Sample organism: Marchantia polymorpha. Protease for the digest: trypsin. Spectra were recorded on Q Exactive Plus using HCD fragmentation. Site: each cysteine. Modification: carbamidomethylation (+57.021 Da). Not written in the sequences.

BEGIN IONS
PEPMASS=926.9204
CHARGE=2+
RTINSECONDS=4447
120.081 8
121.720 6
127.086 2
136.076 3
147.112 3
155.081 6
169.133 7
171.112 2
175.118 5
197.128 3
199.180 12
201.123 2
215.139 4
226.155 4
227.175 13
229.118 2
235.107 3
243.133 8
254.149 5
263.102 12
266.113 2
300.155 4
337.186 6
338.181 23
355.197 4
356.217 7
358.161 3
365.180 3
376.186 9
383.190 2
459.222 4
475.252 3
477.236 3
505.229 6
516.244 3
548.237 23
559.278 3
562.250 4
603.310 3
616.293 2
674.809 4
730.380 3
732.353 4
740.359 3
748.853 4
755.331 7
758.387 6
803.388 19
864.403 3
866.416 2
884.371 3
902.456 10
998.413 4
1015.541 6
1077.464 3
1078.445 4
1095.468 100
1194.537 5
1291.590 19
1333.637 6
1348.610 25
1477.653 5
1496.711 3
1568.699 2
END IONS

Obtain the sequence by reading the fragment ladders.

Precursor record: m/z 926.9204 | charge 2+ | neutral mass 1851.826 Da.

Start at 19.018 (water plus a proton) and follow the y series from the C-terminus:
y1 175.118: +156.100 = R
y2 338.181: +163.063 = Y
y? 755.331: +417.150 = an open gap
y? 884.371: +129.040 = E
y? 998.413: +114.042 = N
y? 1095.468: +97.055 = P
y? 1194.537: +99.069 = V
y? 1291.590: +97.053 = P
y? 1348.610: +57.020 = G
y? 1477.653: +129.043 = E
Last y ion to MH+: 375.18 = an open gap

The b series goes from the N-terminus, and its starting value is a proton (1.007):
b2 263.102: +262.095 = possibly D + F, or M + M (order not shown)
b3 376.186: +113.084 = L/I
b4 505.229: +129.043 = E
b5 562.250: +57.021 = G

Sequence with mass gaps: (262.095 Da)LEGPVPNE(417.150 Da)YR. L = Leu or Ile.

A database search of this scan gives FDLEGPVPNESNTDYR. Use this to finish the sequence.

The gap of 262.095 is FD, calculated 262.095.
The gap of 417.150 is SNTD, calculated 417.150.
Peptide mass: 1851.828 Da (calculated).

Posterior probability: 0.99
Marked peaks: y1 = 175.118; y2 = 338.181; y6 = 755.331; y7 = 884.371; y8 = 998.413; y9 = 1095.468; y9^2 = 548.237; y10 = 1194.537; y11 = 1291.590; y12 = 1348.610; y12^2 = 674.809; y13 = 1477.653; b2 = 263.102; b3 = 376.186; b4 = 505.229; b5 = 562.250; y9-H2O = 1077.464; y9-NH3 = 1078.445; b7-H2O = 740.359; a2 = 235.107; a4 = 477.236; internal GP-CO = 127.086; internal GP = 155.081; internal PV-CO = 169.133; internal PV = 197.128; internal DL-CO = 201.123; internal LE-CO = 215.139; internal DL = 229.118; internal LE = 243.133; internal GPV = 254.149; internal LEG = 300.155; internal DLE = 358.161; internal EGPV = 383.190; F immonium = 120.081; Y immonium = 136.076
Further peaks fit a co-eluting peptide: LLEYGNM[+15.9949]LVAEQDNVK/2 at m/z 926.46, with y1 = 147.112; b2 = 227.175; b3 = 356.217; y4 = 475.252; y5 = 603.310; y6 = 732.353; y7 = 803.388; y8 = 902.456; y9 = 1015.541; y12 = 1333.637; y13 = 1496.711